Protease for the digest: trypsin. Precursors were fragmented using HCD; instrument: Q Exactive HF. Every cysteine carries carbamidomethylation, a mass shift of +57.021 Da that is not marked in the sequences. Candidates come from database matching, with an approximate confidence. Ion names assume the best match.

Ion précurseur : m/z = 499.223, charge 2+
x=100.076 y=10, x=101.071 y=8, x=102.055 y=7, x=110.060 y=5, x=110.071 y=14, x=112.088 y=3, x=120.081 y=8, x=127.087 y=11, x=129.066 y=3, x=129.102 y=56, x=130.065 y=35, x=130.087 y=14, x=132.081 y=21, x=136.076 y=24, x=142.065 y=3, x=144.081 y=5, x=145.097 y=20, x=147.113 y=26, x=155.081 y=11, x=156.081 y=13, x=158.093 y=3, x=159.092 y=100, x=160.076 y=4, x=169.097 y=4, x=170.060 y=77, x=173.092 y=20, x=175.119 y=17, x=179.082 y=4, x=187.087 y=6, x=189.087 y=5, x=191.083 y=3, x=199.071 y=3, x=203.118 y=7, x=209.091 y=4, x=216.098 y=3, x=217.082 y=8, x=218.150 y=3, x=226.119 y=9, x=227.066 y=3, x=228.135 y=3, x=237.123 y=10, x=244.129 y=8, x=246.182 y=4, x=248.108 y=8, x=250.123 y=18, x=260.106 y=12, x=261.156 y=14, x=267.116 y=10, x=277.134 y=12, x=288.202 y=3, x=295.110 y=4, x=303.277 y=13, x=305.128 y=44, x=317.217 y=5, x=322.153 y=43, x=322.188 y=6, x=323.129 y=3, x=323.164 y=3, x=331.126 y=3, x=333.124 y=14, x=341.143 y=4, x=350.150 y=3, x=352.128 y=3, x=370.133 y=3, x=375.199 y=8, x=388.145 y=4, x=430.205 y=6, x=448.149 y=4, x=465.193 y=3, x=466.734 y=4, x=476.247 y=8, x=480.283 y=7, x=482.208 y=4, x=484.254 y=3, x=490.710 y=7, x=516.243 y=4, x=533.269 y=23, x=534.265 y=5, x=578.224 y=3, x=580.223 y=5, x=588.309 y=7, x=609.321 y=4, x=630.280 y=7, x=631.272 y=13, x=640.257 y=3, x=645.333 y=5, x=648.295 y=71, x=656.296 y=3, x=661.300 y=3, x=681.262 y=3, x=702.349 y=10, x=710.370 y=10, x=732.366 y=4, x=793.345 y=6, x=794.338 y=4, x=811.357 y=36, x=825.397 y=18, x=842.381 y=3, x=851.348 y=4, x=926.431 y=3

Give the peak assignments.
y1 +K = 147.113; y2 +N = 261.156; y3 +N = 375.199; y4 +T = 476.247; y5 +G = 533.269; y6 +N(+0.98) = 648.295; y7 +Y = 811.357; b2 +WY = 350.150; y1-H2O = 129.102; y1-NH3 = 130.087; y2-NH3 = 244.129; y5-NH3 = 516.243; y6-H2O = 630.280; y6-NH3 = 631.272; y7-H2O = 793.345; y7-NH3 = 794.338; b3-NH3 = 448.149; a2 = 322.153; p-NH3²⁺ = 490.710; int(N(+0.98)GTN) = 388.145; Y immonium = 136.076; W immonium = 159.092

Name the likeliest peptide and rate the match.
WYN(+0.98)GTNNK 99%

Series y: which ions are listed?
y1, y2, y3, y4, y5, y6 and y7.

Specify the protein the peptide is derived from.
Aspartate aminotransferase, cytoplasmic (GOT1, P17174), residues 123 to 130.

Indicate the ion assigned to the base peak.
The signal at m/z 159.092 is annotated W immonium: the immonium ion of tryptophan.

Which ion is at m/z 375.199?
m/z 375.199 is identified as y3, representing the last 3 residues (NNK), charge 1+.